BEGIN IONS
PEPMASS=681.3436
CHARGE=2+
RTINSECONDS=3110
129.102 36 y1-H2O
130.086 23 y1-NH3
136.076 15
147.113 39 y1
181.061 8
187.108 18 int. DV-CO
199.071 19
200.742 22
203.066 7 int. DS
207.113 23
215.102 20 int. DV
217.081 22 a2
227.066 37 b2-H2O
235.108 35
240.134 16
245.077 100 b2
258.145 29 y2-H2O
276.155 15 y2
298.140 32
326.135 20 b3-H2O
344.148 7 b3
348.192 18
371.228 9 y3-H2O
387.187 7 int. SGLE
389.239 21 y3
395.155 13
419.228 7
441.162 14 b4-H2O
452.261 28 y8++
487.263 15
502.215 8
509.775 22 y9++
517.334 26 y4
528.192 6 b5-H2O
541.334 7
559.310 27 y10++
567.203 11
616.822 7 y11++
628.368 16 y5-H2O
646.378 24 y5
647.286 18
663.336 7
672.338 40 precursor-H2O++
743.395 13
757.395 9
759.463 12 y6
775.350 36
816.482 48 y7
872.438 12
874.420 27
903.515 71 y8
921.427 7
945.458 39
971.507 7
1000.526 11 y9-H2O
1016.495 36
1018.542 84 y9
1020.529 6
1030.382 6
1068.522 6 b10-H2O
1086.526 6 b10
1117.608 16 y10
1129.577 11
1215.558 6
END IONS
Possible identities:
#1 EDVDSGLEKLEK (99%)
Mods: none
Molecular formula: C57H96N14O24
Calculated monoisotopic mass: 1360.6722 Da
Error: +0.3 ppm
Matched intensity: 64%
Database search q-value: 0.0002
Neutral mass: 1360.673 Da
Apparently also in the isolation window: AYLAAVQC(cam)PTNR/2 at m/z 682.34, with b2 235.108, b3 348.192, b4 419.228, y4 487.263, y6 775.350, y7 874.420, y8 945.458, y9 1016.495, y10 1129.577

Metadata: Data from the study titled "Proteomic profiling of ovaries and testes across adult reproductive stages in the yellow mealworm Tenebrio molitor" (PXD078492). The origin of the sample is Tenebrio molitor. The sample: material: ovary; time: 1 days post-eclosion. For digestion, trypsin was used. The instrument in this experiment was Q Exactive HF; ions were fragmented by HCD.